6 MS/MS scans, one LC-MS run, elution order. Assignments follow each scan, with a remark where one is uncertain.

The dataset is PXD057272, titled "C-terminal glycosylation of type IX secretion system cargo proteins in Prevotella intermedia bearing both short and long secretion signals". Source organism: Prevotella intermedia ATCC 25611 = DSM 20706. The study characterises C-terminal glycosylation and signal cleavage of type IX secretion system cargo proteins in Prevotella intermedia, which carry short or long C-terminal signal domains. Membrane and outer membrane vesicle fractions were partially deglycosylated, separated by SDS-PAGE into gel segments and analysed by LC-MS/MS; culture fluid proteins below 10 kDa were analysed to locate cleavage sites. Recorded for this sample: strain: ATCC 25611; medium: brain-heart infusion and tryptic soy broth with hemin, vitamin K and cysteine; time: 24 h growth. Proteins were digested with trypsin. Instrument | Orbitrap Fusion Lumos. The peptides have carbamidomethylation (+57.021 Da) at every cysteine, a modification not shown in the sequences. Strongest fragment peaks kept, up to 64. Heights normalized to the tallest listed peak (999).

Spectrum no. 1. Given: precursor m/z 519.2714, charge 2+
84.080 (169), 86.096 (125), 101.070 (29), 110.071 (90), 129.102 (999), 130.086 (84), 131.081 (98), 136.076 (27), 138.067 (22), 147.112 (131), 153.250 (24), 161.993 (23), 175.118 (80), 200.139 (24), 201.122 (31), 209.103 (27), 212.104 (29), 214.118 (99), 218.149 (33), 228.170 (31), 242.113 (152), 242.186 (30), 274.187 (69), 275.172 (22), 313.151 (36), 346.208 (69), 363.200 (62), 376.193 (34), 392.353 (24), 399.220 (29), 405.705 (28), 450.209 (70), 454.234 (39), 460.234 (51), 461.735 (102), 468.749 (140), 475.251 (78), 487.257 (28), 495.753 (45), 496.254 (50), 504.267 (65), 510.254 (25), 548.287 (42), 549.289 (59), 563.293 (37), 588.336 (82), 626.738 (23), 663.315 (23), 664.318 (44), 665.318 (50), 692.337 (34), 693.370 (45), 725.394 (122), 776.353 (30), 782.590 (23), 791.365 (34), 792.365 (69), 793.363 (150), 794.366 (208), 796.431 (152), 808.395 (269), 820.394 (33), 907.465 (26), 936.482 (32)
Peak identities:
* 84.080 = immonium K-NH3
* 86.096 = immonium L/I
* 101.070 = immonium Q
* 110.071 = immonium H
* 129.102 = y1-H2O
* 130.086 = y1-NH3
* 147.112 = y1
* 200.139 = y2-H2O
* 201.122 = y2-NH3
* 214.118 = a2
* 218.149 = y2
* 242.113 = b2
* 275.172 = y3
* 313.151 = b3
* 346.208 = y4
* 363.200 = y7²⁺
* 450.209 = b4
* 454.234 = y9-NH3²⁺
* 475.251 = y5
* 563.293 = b5
* 588.336 = y6
* 692.337 = b6
* 725.394 = y7
* 796.431 = y8
* 820.394 = b8
* 907.465 = y9-NH3
ID: [+26.0157]-SQAHIEAGAK
Assignment confidence: probable, 85%
Matched intensity: 56% | Precursor neutral mass: 1036.528 Da | Order not fixed by the main ion series: S1-Q2

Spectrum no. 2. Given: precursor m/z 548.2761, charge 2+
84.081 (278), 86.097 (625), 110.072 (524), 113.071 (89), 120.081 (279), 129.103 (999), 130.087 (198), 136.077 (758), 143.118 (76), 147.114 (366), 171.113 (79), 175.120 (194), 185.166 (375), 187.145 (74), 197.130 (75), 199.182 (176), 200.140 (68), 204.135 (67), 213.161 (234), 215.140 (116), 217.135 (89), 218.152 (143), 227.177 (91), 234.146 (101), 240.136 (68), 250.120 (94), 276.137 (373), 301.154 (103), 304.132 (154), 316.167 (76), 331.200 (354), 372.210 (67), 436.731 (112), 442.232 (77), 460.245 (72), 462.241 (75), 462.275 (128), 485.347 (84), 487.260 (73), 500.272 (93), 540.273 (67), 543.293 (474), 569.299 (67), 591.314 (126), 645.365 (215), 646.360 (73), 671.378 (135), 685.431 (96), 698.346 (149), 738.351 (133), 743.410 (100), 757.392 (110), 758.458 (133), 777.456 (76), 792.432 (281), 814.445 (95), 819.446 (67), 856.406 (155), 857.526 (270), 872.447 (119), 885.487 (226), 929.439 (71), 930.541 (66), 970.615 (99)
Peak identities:
* 84.081 = immonium K-NH3
* 113.071 = a1
* 120.081 = immonium F
* 129.103 = y1-H2O
* 130.087 = y1-NH3
* 136.077 = immonium Y
* 147.114 = y1
* 234.146 = y2
* 276.137 = a2
* 304.132 = b2
* 331.200 = y3
* 442.232 = y4-H2O
* 460.245 = y4
* 462.241 = int FGKE
* 645.365 = y6
* 792.432 = y7
ID: [+26.0157]-NYFGKEPSK
Assignment confidence: probable, 85%
Matched intensity: 41% | Precursor neutral mass: 1094.538 Da | Order not fixed by the main ion series: N1-Y2, G4-K5

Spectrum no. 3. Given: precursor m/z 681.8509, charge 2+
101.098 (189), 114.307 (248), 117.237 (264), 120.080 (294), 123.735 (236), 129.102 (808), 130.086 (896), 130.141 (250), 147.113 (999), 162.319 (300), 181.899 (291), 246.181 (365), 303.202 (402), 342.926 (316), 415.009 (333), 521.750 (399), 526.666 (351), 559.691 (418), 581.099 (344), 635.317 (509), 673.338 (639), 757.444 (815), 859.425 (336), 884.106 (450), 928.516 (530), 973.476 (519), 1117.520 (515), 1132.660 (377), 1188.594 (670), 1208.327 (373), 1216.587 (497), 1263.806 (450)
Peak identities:
* 120.080 = immonium F
* 129.102 = y1-H2O
* 130.086 = y1-NH3
* 147.113 = y1
* 246.181 = y2
* 303.202 = y3
* 521.750 = b9-H2O²⁺
* 635.317 = y6
* 673.338 = p-NH3²⁺
* 859.425 = b7
* 1117.520 = b10
* 1188.594 = a11
* 1216.587 = b11
ID: [+26.0157]-RGINFNMNSGVK
Assignment confidence: likely, 75%
Precursor neutral mass: 1361.687 Da

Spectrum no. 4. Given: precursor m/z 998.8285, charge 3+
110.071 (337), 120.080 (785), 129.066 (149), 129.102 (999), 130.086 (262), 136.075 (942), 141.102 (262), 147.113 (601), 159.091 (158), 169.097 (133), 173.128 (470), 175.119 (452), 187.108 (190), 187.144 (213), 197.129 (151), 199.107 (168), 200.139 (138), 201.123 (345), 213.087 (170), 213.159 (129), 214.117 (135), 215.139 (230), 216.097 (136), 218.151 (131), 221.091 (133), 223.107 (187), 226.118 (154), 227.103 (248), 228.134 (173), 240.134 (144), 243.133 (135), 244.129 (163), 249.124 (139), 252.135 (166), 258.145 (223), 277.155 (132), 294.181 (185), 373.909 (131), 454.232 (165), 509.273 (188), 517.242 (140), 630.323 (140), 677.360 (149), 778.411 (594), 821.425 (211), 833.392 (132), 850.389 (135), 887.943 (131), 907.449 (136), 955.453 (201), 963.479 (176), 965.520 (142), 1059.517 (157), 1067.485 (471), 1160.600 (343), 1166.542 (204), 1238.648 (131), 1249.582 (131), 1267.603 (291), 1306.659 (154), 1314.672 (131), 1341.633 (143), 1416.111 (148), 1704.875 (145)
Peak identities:
* 120.080 = immonium F
* 129.102 = y1-H2O
* 130.086 = y1-NH3
* 136.075 = immonium Y
* 147.113 = y1
* 221.091 = b2
* 226.118 = int GSV-H2O
* 244.129 = int GSV
* 277.155 = y2-NH3
* 294.181 = y2
* 454.232 = y8²⁺
* 509.273 = y4
* 778.411 = y7
* 907.449 = y8
* 955.453 = b9
* 1067.485 = y9
* 1166.542 = y10
* 1249.582 = y11-H2O
* 1267.603 = y11
* 1341.633 = b26-NH3²⁺
ID: GYFTVDKGSVTVN[+0.9840]GVSLTVCEPTANTFK as its M+2 isotope
Assignment confidence: probable, 90%
Molecular formula: C132H206N32O45S | Matched intensity: 46% | Precursor neutral mass: 2993.464 Da (M+2 peak) | Order not fixed by the main ion series: G1-Y2, F3-S9, V10-L17, P22-A24, N25-T26

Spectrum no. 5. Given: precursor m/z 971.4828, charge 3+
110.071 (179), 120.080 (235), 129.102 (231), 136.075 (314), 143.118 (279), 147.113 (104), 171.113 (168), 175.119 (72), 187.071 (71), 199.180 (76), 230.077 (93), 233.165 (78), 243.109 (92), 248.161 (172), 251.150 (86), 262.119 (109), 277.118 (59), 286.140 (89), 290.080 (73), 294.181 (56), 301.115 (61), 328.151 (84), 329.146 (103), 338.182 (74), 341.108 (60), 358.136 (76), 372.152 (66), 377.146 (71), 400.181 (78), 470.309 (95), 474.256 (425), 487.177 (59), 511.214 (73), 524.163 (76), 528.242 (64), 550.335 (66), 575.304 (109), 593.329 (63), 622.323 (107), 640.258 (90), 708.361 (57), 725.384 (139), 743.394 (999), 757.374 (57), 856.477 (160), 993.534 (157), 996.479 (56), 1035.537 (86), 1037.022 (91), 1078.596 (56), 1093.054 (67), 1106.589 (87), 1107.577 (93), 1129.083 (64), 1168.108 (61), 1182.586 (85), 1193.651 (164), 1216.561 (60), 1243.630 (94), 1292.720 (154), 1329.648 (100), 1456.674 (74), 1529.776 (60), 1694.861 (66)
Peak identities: none made
ID: none found
Precursor neutral mass: 2911.427 Da

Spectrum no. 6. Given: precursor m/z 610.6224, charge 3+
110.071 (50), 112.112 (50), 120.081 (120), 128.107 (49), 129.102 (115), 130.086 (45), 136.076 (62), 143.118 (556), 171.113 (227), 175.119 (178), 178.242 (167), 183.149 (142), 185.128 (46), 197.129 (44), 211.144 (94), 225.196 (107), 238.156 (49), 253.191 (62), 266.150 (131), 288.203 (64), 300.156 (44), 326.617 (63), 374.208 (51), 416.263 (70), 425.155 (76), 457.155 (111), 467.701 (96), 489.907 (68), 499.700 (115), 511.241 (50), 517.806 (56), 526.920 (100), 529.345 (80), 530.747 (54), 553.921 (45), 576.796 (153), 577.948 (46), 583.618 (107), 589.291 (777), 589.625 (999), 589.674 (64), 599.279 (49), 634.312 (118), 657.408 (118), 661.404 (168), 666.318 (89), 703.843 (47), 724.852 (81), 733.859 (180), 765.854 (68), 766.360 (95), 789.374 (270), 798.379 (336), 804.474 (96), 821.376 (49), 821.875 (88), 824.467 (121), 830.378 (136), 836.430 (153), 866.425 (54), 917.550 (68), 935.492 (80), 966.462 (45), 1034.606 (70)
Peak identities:
* 120.081 = immonium F
* 143.118 = a2
* 171.113 = b2
* 175.119 = y1
* 300.156 = b3
* 416.263 = y3
* 529.345 = y4
* 553.921 = y13³⁺
* 589.291 = p-CH4SO³⁺
* 589.625 = p-CH4SO³⁺ 13C
* 634.312 = y10-CH4SO²⁺
* 657.408 = y5
* 666.318 = y10²⁺
* 733.859 = y12-CH4SO²⁺
* 765.854 = y12²⁺
* 766.360 = y12²⁺ 13C
* 798.379 = y13-CH4SO²⁺
* 804.474 = y6
* 821.376 = y13-H2O²⁺
* 821.875 = y13-NH3²⁺
* 830.378 = y13²⁺
* 917.550 = y7
ID: GIEAQDM[+15.9949]NIFQLIQR plus a calcium ion in place of two protons (+37.947 Da), site not determined
Assignment confidence: probable, 90%
Precursor neutral mass: 1828.845 Da